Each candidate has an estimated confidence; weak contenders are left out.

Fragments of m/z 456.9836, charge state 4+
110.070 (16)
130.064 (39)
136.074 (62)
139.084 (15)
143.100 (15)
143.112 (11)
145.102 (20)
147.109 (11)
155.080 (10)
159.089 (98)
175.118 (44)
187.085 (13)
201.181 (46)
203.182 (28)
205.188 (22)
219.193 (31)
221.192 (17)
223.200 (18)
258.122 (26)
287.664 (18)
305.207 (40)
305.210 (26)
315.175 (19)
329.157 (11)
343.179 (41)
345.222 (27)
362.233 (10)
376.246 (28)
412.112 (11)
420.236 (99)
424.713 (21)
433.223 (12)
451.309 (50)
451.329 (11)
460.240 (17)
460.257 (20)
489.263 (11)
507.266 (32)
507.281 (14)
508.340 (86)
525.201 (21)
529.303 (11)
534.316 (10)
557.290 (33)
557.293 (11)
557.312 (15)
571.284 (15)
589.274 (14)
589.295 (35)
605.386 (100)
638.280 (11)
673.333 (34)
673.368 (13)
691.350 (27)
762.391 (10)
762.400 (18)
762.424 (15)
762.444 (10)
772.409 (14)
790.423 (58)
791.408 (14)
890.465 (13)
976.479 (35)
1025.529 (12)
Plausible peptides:
#1 (itraq8)-DHQYQFLEDAVR [99%]
Modified residues: an iTRAQ 8-plex tag on the N-terminus | Calculated monoisotopic mass: 1823.9109 Da | Precursor mass error: -3.1 ppm | Bonds covered: 9 of 11 | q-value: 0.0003 | Protein: Tripartite motif containing 28 (TRIM28, A0ABI8AP92) | Position in protein: 237-248
Peak labels: 175.12 is y1 +R | 345.22 is y3 +AV | 460.26 is y4 +D | 589.30 is y5 +E | 489.26 is y8++ +QFL | 420.24 is b1 +(itraq8)-D | 557.29 is b2 +H | 343.18 is b3++ +Q | 424.71 is b4++ +Y | 976.48 is b5 +Q | 571.28 is y5-H2O | 529.30 is a2 | 110.07 is H immonium | 136.07 is Y immonium | 305.21 is whole tag

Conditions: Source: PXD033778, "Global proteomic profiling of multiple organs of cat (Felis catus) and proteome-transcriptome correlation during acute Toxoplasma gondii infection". Species of origin: Felis catus. The sample: time: 7 days post-infection. The protein sample was treated with trypsin for digestion. Spectra were acquired on TripleTOF 5600.